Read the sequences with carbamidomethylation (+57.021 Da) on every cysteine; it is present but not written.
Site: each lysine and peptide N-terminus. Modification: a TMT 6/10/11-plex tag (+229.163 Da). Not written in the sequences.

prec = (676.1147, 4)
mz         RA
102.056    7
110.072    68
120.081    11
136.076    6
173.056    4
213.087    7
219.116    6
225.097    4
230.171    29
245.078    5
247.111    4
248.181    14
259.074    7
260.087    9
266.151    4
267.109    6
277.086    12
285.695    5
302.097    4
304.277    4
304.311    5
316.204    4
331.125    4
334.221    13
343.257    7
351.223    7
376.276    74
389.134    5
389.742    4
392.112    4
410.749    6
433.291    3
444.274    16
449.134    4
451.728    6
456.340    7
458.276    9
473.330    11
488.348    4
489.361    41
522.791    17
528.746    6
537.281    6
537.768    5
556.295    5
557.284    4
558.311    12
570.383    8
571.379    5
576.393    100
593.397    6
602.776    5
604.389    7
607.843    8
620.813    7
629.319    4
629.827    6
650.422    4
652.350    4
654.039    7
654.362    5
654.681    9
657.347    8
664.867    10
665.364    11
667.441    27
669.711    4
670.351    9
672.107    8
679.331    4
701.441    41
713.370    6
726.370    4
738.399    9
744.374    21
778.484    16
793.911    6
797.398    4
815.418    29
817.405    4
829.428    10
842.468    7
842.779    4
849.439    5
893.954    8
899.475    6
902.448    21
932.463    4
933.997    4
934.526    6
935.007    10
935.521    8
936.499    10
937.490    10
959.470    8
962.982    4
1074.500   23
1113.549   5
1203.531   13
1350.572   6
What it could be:
- IIHGQHEAVNFICDHPDIK (confident, 99%)
Modifications: only the fixed ones | Chemical formula: C115[13C]8H191N31[15N]2O33S | Theoretical neutral mass: 2700.4212 Da | Mass error: +3.1 ppm | Share of listed intensity explained: 46% | Cleavages seen: 17 of 18 | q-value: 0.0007
Identified fragments: imm. E at 102.056, imm. H at 110.072, imm. F at 120.081, internal-PD at 213.087, whole tag at 230.171, internal-HE at 267.109, b1 at 343.257, y4^2 at 351.223, y1 at 376.276, b5^2 at 389.742, y5-18^2 at 410.749, b2 at 456.340, b6^2 at 458.276, y2 at 489.361, b7^2 at 522.791, y7^2 at 557.284, b8^2 at 558.311, b3 at 593.397, y3 at 604.389, b9^2 at 607.843, b4 at 650.422, b10^2 at 664.867, b10^2 13C at 665.364, y4 at 701.441, b11^2 at 738.399, y10^2 at 744.374, b5 at 778.484, y11^2 at 793.911, y12^2 at 829.428, y13^2 at 893.954, b14^2 at 932.463, y6-18 at 935.521, y6-17 at 936.499, y7 at 1113.549

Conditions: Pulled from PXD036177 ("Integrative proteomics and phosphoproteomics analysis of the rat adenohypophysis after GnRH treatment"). This one is from Rattus norvegicus. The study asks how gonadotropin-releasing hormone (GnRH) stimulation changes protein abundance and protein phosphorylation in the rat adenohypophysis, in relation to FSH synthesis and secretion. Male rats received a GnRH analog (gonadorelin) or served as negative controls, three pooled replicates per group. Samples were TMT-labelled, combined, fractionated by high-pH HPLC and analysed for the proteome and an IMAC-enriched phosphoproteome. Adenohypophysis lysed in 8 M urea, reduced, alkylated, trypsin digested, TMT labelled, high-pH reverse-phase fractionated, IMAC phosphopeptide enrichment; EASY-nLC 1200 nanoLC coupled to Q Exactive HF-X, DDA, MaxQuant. Recorded for this sample: material: adenohypophysis; multiplexed conditions: negative control and GnRH (gonadorelin) treated. Proteolysis: trypsin. The spectra were recorded with HCD fragmentation.